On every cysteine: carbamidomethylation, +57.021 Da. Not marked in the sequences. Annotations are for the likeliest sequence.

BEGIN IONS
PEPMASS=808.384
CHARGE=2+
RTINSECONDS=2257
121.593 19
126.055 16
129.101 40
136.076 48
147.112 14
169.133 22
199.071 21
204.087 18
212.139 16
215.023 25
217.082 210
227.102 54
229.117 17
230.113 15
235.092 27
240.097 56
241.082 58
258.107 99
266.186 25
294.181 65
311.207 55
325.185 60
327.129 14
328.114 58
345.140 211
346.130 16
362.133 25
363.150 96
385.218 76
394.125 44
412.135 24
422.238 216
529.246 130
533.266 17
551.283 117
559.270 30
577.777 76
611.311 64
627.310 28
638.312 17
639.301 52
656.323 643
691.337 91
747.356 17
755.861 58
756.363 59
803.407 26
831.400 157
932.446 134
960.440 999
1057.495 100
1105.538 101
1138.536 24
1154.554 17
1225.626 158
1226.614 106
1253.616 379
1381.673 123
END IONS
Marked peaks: 136.076 imm(Y), 217.082 y2-H2O, 227.102 internal PE, 229.117 b2, 230.113 internal QE-CO, 235.092 y2, 240.097 internal QE-H2O, 258.107 internal QE, 294.181 internal PPV, 325.185 internal PVQ, 345.140 y3-H2O, 363.150 y3, 385.218 b3, 422.238 internal PPVQ, 529.246 b9²⁺, 551.283 internal PPVQE, 559.270 y5, 577.777 b10²⁺, 611.311 b5, 627.310 b11²⁺, 638.312 y6-H2O, 639.301 y6-NH3, 656.323 y6, 691.337 b12²⁺, 755.861 b13²⁺, 756.363 b13²⁺ 13C, 803.407 a7, 831.400 b7, 932.446 a8, 960.440 b8, 1057.495 b9, 1154.554 b10, 1253.616 b11, 1381.673 b12
Peptide: VERPEGYEPPVQES (prob. 99%)
Calculated mass: 1614.7526 Da
Share of listed intensity explained: 83%
Bond coverage: 10 of 13
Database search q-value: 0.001
Precursor neutral mass: 1614.753 Da
Order not fixed by the main ion series: V1-E2, P4-E5, G6-Y7

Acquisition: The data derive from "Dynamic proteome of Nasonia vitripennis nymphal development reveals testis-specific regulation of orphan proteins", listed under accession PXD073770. The sample material stems from Nasonia vitripennis. Protein digestion was performed with trypsin. These spectra were measured on Q Exactive HF.